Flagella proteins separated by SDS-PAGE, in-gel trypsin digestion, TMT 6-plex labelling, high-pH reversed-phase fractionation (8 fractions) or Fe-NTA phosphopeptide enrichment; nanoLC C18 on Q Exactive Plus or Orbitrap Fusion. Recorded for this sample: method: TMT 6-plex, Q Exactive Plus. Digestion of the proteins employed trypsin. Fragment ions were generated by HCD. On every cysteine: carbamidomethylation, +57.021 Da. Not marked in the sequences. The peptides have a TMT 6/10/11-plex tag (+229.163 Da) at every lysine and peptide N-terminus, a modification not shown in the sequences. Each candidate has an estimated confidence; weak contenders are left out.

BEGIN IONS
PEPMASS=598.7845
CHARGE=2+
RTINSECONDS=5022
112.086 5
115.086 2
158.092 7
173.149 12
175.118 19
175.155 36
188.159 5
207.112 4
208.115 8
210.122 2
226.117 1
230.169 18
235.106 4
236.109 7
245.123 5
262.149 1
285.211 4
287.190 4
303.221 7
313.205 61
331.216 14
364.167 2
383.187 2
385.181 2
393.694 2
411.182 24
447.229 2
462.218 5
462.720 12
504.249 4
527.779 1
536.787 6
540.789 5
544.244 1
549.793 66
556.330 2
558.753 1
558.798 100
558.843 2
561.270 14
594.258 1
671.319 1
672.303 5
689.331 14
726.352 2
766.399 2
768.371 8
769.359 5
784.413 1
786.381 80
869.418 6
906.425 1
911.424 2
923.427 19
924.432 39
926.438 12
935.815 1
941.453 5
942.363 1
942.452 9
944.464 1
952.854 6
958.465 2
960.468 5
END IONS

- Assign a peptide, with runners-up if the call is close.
  T(ph)PQGGGGASR (confidence 99%)

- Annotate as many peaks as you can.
  imm R-NH3 112.086, y_1-NH3+ 158.092, y_1+ 175.118, cleaved tag 230.169, y_2-NH3+ 245.123, y_2+ 262.149, a_1+ 383.187, y_9-NH3++ 385.181, y_9++ 393.694, b_1+ 411.182, y_5+ 447.229, y_6+ 504.249, y_7-NH3+ 544.244, parent-H3PO4++ 549.793, y_7+ 561.270, y_8-H2O+ 671.319, y_8-NH3+ 672.303, y_8+ 689.331, b_7-H3PO4+ 766.399, y_9-H2O+ 768.371, y_9-NH3+ 769.359, y_9+ 786.381

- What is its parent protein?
  Uncharacterized protein (CHLRE_12g486650v5, A0A2K3D2F4), residues 1532 to 1541.

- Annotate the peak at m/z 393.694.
  It is y_9++ at m/z 393.694: the last 9 residues (PQGGGGASR), charge 2+.

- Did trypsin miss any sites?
  None.